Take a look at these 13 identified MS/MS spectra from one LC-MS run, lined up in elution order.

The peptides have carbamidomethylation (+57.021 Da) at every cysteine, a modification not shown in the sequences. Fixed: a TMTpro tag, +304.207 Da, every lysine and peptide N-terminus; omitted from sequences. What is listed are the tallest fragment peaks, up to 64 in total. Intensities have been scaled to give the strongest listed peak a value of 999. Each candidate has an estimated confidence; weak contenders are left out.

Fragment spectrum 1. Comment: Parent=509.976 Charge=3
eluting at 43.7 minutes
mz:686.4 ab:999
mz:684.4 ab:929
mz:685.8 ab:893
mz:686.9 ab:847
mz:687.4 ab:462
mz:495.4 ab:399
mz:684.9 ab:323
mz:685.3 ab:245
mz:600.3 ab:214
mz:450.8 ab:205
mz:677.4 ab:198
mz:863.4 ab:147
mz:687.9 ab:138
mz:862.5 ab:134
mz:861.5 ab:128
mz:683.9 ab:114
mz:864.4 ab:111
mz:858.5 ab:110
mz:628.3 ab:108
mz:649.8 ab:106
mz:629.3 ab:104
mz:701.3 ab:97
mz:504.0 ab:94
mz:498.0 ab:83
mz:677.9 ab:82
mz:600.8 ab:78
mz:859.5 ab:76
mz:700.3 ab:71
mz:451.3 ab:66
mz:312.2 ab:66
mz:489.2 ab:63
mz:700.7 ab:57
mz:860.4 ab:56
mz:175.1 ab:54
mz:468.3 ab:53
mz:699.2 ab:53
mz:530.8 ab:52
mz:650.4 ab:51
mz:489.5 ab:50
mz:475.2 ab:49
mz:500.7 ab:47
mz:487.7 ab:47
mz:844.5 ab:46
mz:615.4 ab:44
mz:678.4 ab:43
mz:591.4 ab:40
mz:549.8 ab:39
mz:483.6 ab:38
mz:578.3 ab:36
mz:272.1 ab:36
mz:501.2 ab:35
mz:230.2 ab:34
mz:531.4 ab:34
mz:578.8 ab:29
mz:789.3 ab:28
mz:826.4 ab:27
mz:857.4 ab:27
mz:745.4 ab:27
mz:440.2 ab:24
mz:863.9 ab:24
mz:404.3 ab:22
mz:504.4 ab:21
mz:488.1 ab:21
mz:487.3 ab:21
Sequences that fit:
  YKPTTPGR	90%
PTMs: only the fixed ones | Bonds covered: 6 of 7 | Neutral mass: 1526.906 Da | Stretches of unproven order: P6-G7
Marked peaks: 175.1 is y1, 531.4 is y5, 628.3 is y6, 530.8 is y7(2+), 468.3 is b1, 450.8 is b2(2+), 549.8 is b4(2+), 600.3 is b5(2+), 677.4 is b7(2+), 504.0 is precursor-18(3+)

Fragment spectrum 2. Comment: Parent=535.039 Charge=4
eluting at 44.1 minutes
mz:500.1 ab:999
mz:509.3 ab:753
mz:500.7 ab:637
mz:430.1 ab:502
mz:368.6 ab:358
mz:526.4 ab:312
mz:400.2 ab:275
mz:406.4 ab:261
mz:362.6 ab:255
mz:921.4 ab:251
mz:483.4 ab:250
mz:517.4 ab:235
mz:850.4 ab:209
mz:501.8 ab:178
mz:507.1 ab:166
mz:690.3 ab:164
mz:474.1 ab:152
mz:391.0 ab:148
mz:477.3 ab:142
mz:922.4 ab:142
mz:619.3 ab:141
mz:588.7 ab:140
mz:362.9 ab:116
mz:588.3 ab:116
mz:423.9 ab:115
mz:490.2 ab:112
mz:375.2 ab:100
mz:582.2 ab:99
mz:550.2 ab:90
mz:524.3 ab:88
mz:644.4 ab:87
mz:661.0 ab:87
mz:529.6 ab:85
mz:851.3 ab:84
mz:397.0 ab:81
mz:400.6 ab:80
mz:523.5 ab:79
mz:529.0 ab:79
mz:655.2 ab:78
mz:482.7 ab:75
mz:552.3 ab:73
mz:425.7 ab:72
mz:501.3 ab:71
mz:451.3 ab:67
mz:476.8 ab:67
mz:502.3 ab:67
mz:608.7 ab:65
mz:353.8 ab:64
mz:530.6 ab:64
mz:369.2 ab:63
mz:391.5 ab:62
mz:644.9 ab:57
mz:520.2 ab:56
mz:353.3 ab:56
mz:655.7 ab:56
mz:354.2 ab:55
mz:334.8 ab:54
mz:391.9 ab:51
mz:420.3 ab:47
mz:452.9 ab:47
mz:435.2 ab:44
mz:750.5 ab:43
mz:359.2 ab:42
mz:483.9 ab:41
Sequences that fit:
  KAGHTLACAEDAER	99%
PTMs: only the fixed ones | Bonds covered: 6 of 13 | Neutral mass: 2136.127 Da | Stretches of unproven order: K1-L6, A12-R14
Marked peaks: 375.2 is y3, 490.2 is y4, 619.3 is y5, 690.3 is y6, 850.4 is y7, 425.7 is y7(2+), 921.4 is y8, 644.4 is b7(2+), 430.1 is b7(3+), 851.3 is y7 iso1, 922.4 is y8 iso1

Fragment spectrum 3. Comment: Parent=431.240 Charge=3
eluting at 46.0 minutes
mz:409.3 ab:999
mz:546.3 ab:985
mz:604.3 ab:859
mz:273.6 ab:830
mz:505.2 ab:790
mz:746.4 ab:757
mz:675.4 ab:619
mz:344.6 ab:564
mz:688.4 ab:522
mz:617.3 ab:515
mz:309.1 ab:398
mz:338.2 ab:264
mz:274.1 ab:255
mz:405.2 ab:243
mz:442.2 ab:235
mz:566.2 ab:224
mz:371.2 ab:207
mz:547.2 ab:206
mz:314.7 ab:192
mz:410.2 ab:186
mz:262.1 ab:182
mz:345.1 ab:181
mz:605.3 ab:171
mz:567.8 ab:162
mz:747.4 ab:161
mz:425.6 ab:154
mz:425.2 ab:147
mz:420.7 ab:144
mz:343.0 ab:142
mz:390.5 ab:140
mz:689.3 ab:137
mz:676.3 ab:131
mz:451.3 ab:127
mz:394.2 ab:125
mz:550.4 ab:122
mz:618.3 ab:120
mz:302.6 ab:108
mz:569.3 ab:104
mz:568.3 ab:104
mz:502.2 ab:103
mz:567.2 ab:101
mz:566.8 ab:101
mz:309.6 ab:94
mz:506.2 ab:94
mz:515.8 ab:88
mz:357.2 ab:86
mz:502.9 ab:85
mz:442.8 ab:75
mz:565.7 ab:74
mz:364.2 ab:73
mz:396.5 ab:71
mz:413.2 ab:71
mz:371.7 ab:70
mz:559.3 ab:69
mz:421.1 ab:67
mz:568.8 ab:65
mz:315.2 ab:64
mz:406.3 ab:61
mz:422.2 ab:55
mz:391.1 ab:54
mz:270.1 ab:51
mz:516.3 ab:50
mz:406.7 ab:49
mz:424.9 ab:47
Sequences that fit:
  EAVAAHFSR	99%
PTMs: only the fixed ones | Bonds covered: 7 of 8 | Neutral mass: 1290.698 Da | Stretches of unproven order: E1-A2
Marked peaks: 262.1 is y2, 409.3 is y3, 546.3 is y4, 273.6 is y4(2+), 617.3 is y5, 309.1 is y5(2+), 688.4 is y6, 344.6 is y6(2+), 394.2 is y7(2+), 505.2 is b2, 604.3 is b3, 675.4 is b4, 338.2 is b4(2+), 746.4 is b5, 442.2 is b6(2+), 515.8 is b7(2+), 559.3 is b8(2+), 410.2 is y3 iso1, 506.2 is b2 iso1, 547.2 is y4 iso1, 605.3 is b3 iso1, 618.3 is y5 iso1, 676.3 is b4 iso1, 689.3 is y6 iso1, 747.4 is b5 iso1

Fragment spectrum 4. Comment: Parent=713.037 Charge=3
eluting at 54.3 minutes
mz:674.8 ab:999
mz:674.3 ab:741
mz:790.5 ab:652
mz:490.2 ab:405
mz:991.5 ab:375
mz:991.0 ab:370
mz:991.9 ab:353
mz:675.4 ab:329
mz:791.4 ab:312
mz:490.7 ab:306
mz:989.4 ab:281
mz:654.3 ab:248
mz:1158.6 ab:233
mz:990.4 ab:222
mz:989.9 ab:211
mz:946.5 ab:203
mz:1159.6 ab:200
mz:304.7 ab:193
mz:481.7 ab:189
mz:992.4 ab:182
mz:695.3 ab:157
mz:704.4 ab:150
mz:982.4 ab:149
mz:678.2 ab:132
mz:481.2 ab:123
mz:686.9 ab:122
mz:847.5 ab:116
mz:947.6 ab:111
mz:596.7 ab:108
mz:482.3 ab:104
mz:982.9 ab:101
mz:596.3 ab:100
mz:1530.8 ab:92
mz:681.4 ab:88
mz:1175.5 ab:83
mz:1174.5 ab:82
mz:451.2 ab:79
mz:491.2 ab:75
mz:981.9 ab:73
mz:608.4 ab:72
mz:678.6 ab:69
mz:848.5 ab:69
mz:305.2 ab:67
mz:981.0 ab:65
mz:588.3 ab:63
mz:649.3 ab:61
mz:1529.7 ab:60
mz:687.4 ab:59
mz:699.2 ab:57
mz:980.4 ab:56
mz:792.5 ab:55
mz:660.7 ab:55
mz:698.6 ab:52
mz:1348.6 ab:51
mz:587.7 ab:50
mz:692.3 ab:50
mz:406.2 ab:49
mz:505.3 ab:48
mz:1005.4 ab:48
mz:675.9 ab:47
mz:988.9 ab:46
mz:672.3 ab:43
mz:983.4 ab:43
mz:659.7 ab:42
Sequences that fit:
  TVGLDGVPDQQDNYRR	99%
PTMs: only the fixed ones | Bonds covered: 8 of 15 | Neutral mass: 2136.089 Da | Stretches of unproven order: G3-D5, P8-D9, Q10-D12, N13-R15
Marked peaks: 608.4 is y4, 304.7 is y4(2+), 490.2 is y7(2+), 596.7 is y9(2+), 674.3 is y11(2+), 406.2 is b1, 505.3 is b2, 790.5 is b5, 847.5 is b6, 946.5 is b7, 1158.6 is b9, 1529.7 is b12, 982.4 is b15(2+), 1174.5 is y9-17, 791.4 is b5 iso1, 848.5 is b6 iso1, 947.6 is b7 iso1, 1159.6 is b9 iso1

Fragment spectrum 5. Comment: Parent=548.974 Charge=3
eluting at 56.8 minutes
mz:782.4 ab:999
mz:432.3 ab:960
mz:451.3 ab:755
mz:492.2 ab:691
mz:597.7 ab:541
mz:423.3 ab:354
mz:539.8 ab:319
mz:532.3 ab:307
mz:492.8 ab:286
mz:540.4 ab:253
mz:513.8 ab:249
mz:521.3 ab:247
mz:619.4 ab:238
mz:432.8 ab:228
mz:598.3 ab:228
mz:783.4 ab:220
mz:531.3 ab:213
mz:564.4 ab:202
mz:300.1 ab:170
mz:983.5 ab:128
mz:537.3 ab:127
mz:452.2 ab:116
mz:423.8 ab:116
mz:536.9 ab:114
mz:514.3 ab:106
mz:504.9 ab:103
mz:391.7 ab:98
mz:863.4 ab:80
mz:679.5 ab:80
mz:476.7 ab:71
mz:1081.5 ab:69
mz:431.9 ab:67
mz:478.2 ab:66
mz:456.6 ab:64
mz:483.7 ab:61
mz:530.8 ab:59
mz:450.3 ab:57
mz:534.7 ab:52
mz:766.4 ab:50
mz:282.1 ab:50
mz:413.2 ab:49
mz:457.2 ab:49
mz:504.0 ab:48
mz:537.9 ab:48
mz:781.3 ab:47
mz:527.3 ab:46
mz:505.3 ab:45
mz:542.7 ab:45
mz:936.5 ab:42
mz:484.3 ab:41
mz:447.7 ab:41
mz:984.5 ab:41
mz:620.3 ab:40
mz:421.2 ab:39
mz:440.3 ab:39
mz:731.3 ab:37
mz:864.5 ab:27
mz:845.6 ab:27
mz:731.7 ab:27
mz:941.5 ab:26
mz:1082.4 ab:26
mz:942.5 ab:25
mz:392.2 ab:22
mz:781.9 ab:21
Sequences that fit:
  EGQYPSDLK	99%
PTMs: only the fixed ones | Bonds covered: 6 of 8 | Neutral mass: 1643.900 Da | Stretches of unproven order: E1-Q3
Marked peaks: 451.3 is y1, 564.4 is y2, 679.5 is y3, 766.4 is y4, 863.4 is y5, 432.3 is y5(2+), 513.8 is y6(2+), 619.4 is b3, 782.4 is b4, 391.7 is b4(2+), 440.3 is b5(2+), 1081.5 is b7, 597.7 is b8(2+), 423.3 is y5-18(2+), 504.9 is y6-18(2+), 532.3 is b7-18(2+), 452.2 is y1 iso1, 620.3 is b3 iso1, 783.4 is b4 iso1, 864.5 is y5 iso1, 1082.4 is b7 iso1

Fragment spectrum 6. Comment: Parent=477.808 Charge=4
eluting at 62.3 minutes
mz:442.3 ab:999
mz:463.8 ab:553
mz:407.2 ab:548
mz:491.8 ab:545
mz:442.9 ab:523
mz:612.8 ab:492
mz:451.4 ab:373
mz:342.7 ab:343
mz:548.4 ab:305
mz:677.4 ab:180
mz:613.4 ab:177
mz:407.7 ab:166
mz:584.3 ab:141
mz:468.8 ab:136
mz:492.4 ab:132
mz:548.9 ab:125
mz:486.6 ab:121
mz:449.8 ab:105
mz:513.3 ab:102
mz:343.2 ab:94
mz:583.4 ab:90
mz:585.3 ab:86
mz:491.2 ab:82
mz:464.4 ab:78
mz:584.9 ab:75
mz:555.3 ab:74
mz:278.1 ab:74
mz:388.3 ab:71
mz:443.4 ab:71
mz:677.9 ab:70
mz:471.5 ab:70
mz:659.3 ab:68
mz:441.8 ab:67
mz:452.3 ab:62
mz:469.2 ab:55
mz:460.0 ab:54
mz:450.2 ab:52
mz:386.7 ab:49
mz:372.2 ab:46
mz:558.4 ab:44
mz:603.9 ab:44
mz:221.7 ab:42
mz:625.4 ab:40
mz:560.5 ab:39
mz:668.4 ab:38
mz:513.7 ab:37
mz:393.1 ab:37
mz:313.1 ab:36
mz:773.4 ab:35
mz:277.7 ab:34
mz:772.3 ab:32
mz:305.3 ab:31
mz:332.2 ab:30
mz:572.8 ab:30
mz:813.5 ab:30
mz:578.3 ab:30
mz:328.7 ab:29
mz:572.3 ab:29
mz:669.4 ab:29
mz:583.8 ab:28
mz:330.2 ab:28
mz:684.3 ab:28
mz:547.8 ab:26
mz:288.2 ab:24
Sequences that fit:
  HLEELVKK	99%
PTMs: only the fixed ones | Bonds covered: 7 of 7 | Neutral mass: 1907.203 Da | Stretches of unproven order: none
Marked peaks: 451.4 is y1, 491.8 is y3(2+), 548.4 is y4(2+), 612.8 is y5(2+), 677.4 is y6(2+), 442.3 is b1, 555.3 is b2, 684.3 is b3, 342.7 is b3(2+), 813.5 is b4, 407.2 is b4(2+), 463.8 is b5(2+), 513.3 is b6(2+), 452.3 is y1 iso1

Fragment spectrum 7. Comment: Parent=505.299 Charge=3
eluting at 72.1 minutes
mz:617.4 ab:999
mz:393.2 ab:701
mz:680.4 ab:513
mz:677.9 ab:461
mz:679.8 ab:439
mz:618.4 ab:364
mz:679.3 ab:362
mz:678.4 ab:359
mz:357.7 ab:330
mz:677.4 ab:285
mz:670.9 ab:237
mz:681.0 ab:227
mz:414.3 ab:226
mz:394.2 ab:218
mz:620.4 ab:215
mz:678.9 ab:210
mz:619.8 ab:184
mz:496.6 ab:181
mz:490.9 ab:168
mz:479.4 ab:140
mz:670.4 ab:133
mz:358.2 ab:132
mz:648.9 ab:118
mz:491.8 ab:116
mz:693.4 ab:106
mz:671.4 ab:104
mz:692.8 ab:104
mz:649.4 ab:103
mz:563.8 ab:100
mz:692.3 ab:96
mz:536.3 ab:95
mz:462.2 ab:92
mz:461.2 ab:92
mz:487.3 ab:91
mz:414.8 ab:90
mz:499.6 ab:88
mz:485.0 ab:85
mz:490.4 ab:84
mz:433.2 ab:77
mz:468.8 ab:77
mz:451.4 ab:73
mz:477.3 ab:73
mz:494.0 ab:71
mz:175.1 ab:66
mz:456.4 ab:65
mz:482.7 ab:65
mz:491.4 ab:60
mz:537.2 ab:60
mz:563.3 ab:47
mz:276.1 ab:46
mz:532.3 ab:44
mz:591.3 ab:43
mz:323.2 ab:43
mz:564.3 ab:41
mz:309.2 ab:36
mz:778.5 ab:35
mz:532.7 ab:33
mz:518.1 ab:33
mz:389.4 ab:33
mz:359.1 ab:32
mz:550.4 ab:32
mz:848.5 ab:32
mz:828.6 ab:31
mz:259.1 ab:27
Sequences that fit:
  RFQELFLTR	90%
PTMs: only the fixed ones | Bonds covered: 7 of 8 | Neutral mass: 1512.875 Da | Stretches of unproven order: F2-Q3
Marked peaks: 175.1 is y1, 276.1 is y2, 389.4 is y3, 536.3 is y4, 649.4 is y5, 778.5 is y6, 461.2 is b1, 563.8 is b6(2+), 620.4 is b7(2+), 670.9 is b8(2+), 259.1 is y2-17, 591.3 is b2-17, 848.5 is b4-17, 499.6 is precursor-18(3+)

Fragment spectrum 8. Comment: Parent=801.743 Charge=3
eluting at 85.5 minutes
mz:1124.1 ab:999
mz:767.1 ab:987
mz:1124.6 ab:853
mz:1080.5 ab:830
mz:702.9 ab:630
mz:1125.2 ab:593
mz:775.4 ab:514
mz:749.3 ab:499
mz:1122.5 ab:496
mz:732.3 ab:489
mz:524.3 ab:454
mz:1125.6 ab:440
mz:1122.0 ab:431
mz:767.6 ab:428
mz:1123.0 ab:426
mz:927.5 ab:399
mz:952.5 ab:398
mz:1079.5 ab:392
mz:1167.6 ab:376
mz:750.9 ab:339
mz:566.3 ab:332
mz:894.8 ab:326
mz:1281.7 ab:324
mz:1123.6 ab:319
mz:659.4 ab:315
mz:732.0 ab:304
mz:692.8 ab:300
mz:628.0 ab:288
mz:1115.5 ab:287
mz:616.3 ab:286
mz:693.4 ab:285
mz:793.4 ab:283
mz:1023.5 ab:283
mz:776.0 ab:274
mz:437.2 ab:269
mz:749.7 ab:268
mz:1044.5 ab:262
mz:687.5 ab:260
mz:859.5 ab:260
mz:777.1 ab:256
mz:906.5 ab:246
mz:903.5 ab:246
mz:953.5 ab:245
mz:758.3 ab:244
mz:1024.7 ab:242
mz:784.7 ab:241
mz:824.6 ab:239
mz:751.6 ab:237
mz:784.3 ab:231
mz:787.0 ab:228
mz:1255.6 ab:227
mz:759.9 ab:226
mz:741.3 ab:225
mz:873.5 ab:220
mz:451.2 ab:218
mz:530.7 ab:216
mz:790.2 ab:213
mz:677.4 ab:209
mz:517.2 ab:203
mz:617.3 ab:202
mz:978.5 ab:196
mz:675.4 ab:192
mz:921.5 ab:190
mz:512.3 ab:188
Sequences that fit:
  GWSSAIATACAAGAHAVAEAAR	99%
PTMs: only the fixed ones | Bonds covered: 11 of 21 | Neutral mass: 2402.207 Da | Stretches of unproven order: G1-A5, A7-A9, C10-A11, G13-A14, A18-A20
Marked peaks: 517.2 is y5, 616.3 is y6, 687.5 is y7, 824.6 is y8, 952.5 is y10, 1023.5 is y11, 512.3 is y11(2+), 628.0 is y13(2+), 749.3 is y16(2+), 793.4 is b5, 906.5 is b6, 894.8 is b16(2+), 1079.5 is b20(2+), 1115.5 is b21(2+), 953.5 is y10 iso1

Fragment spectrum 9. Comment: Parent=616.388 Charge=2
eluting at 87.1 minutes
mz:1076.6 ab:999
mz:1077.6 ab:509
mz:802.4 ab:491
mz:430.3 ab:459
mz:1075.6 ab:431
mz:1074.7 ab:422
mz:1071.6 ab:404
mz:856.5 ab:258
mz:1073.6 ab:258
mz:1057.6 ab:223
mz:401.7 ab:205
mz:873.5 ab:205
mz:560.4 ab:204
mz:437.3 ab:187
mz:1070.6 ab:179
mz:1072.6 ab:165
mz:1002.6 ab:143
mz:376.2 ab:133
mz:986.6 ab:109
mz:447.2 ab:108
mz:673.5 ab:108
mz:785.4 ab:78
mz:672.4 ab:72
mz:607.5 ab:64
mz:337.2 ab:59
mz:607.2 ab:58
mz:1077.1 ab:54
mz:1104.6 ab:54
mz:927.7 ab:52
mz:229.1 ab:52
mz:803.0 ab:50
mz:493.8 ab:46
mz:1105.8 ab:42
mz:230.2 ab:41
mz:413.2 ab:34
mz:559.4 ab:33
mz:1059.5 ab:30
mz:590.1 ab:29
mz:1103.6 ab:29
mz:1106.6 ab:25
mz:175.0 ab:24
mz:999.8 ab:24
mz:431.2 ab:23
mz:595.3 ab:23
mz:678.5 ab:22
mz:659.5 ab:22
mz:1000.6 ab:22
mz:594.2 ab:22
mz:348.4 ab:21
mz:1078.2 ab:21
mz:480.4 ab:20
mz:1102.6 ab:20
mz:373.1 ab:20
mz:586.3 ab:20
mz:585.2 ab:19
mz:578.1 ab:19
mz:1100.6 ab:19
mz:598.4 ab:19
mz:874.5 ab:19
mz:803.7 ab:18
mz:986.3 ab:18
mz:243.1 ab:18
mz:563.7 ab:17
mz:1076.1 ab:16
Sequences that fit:
  AAILEALAR	99%
PTMs: only the fixed ones | Bonds covered: 8 of 8 | Neutral mass: 1230.761 Da | Stretches of unproven order: none
Marked peaks: 175.0 is y1, 430.3 is y4, 559.4 is y5, 672.4 is y6, 856.5 is y8, 376.2 is b1, 447.2 is b2, 560.4 is b3, 673.5 is b4, 802.4 is b5, 873.5 is b6, 986.6 is b7, 1057.6 is b8, 229.1 is y2-17, 413.2 is y4-17, 348.4 is a1, 607.5 is precursor-18(2+), 431.2 is y4 iso1, 874.5 is b6 iso1

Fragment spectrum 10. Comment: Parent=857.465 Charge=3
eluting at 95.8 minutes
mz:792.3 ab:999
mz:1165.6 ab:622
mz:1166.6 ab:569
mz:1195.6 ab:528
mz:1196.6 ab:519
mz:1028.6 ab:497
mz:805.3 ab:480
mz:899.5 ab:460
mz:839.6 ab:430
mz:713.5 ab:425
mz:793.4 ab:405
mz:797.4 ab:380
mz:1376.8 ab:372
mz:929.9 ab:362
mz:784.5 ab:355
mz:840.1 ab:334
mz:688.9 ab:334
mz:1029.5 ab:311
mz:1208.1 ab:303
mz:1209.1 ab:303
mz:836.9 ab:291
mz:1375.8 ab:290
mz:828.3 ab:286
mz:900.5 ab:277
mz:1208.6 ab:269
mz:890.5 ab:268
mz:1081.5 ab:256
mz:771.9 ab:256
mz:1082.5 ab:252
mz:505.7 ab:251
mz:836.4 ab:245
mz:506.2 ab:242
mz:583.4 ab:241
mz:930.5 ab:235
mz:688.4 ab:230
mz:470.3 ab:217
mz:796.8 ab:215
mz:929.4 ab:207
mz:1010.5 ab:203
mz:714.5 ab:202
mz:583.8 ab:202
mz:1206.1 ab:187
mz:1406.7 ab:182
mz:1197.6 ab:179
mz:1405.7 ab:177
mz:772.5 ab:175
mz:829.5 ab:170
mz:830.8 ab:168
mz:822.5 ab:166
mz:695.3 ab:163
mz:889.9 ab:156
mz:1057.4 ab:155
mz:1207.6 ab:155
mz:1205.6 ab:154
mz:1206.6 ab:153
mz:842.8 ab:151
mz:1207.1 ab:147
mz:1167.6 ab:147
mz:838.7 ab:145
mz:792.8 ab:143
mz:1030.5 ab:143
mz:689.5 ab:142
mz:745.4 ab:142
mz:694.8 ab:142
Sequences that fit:
  GPFADFAANPIHEADIAAVALR	90%
PTMs: only the fixed ones | Bonds covered: 8 of 21 | Neutral mass: 2569.373 Da | Stretches of unproven order: G1-D5, F6-A7, P10-I11, A14-D15, I16-R22
Marked peaks: 713.5 is y7, 899.5 is y9, 1028.6 is y10, 1165.6 is y11, 1375.8 is y13, 688.9 is y13(2+), 745.4 is y14(2+), 890.5 is y17(2+), 792.3 is b5, 1010.5 is b7, 1081.5 is b8, 1195.6 is b9, 1405.7 is b11, 836.9 is b13(2+), 929.9 is b15(2+), 583.4 is y11(2+) or y6-17, 771.9 is b12(2+) or y15-18(2+), 714.5 is y7 iso1, 900.5 is y9 iso1, 1029.5 is y10 iso1, 1166.6 is y11 iso1, 1406.7 is b11 iso1

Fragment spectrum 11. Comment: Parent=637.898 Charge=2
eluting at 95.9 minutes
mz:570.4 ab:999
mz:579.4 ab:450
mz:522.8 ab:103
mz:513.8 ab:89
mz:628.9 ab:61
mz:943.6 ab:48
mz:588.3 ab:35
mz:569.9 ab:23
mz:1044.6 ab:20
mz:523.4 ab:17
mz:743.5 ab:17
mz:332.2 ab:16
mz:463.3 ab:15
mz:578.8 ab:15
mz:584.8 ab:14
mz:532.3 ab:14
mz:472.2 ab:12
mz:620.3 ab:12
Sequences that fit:
  ELPVTVTLV	90%
PTMs: only the fixed ones | Bonds covered: 3 of 8 | Neutral mass: 1273.781 Da | Stretches of unproven order: E1-V4, T5-V6, L8-V9
Marked peaks: 332.2 is y3, 743.5 is b4, 943.6 is b6, 1044.6 is b7, 628.9 is precursor-18(2+)

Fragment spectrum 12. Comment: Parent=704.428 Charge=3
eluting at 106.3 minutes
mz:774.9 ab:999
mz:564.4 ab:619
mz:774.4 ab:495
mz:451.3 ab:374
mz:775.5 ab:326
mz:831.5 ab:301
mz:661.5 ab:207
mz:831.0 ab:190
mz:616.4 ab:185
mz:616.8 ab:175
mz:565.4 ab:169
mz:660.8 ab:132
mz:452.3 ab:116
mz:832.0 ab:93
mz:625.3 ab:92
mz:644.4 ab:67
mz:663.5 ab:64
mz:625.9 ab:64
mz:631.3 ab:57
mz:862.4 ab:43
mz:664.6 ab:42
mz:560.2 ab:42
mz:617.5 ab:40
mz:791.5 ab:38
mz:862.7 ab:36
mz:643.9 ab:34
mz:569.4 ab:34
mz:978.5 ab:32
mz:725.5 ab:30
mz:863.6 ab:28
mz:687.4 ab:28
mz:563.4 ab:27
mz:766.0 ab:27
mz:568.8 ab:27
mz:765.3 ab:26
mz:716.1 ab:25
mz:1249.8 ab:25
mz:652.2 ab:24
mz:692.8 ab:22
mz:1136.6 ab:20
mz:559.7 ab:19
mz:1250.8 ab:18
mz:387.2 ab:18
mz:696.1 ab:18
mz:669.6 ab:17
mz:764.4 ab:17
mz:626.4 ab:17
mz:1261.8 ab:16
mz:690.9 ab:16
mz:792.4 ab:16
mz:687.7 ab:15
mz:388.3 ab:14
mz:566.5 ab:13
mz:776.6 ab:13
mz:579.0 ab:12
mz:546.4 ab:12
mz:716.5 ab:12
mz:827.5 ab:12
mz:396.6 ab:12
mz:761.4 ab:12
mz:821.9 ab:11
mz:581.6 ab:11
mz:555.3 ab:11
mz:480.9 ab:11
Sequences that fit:
  TWTATLGTIAQVLK	99%
PTMs: only the fixed ones | Bonds covered: 7 of 13 | Neutral mass: 2110.262 Da | Stretches of unproven order: T1-L6, G7-T8
Marked peaks: 451.3 is y1, 564.4 is y2, 663.5 is y3, 791.5 is y4, 862.7 is y5, 978.5 is b6, 1136.6 is b8, 568.8 is b8(2+), 1249.8 is b9, 625.3 is b9(2+), 660.8 is b10(2+), 774.4 is b12(2+), 831.0 is b13(2+), 616.4 is b9-18(2+), 716.1 is b11-18(2+), 452.3 is y1 iso1, 565.4 is y2 iso1, 792.4 is y4 iso1, 1250.8 is b9 iso1

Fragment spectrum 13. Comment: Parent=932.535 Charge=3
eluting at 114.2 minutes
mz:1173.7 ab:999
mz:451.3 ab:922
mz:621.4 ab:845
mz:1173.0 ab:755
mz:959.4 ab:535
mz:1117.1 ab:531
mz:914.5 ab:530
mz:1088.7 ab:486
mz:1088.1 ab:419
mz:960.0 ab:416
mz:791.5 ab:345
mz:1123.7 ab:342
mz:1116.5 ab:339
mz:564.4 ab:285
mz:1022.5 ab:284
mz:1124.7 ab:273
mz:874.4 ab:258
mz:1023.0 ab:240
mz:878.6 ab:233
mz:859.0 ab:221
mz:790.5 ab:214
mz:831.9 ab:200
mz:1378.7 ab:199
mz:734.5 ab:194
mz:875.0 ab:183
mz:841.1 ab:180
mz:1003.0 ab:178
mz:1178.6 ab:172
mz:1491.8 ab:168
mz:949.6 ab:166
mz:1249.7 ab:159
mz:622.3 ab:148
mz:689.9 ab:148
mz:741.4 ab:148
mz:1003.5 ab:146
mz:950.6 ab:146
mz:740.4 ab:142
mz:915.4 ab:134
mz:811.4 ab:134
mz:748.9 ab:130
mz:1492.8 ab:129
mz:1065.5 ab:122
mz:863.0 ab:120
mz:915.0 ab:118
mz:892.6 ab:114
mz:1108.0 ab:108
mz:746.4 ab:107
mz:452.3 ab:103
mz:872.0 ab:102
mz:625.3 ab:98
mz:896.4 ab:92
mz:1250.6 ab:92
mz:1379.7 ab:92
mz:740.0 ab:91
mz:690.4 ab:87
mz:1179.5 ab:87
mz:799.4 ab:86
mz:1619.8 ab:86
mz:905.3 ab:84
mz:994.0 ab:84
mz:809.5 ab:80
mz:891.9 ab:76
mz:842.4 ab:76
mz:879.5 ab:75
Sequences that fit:
  GTGLEGM(ox)VLAELQQVASGLGIK	99%
PTMs: oxidation on M7 | Bonds covered: 14 of 21 | Neutral mass: 2794.583 Da | Stretches of unproven order: G1-V8
Marked peaks: 451.3 is y1, 564.4 is y2, 621.4 is y3, 734.5 is y4, 791.5 is y5, 878.6 is y6, 949.6 is y7, 809.5 is y13(2+), 1065.5 is b8, 1178.6 is b9, 1249.7 is b10, 1378.7 is b11, 689.9 is b11(2+), 1491.8 is b12, 746.4 is b12(2+), 1619.8 is b13, 874.4 is b14(2+), 959.4 is b16(2+), 1003.0 is b17(2+), 1088.1 is b19(2+), 1117.1 is b20(2+), 1173.0 is b21(2+), 915.0 is b15-18(2+), 994.0 is b17-18(2+), 1022.5 is b18-18(2+), 452.3 is y1 iso1, 622.3 is y3 iso1, 879.5 is y6 iso1, 1179.5 is b9 iso1, 1250.6 is b10 iso1, 1379.7 is b11 iso1, 1492.8 is b12 iso1

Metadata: Sample source (organism): Streptomyces formicae. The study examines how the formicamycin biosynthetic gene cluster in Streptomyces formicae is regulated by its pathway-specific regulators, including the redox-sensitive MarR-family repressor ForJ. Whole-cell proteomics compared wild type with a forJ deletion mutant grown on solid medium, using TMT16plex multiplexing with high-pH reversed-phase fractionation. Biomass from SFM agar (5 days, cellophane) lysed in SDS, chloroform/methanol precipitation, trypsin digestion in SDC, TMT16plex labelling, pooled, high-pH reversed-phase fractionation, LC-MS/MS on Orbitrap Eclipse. Sample details: material: whole-cell biomass; medium: SFM agar; time: 5 days growth. Proteins were proteolysed with trypsin. Setup: Orbitrap Eclipse, CID. Fragments were measured at unit resolution, so match them within 0.5 m/z.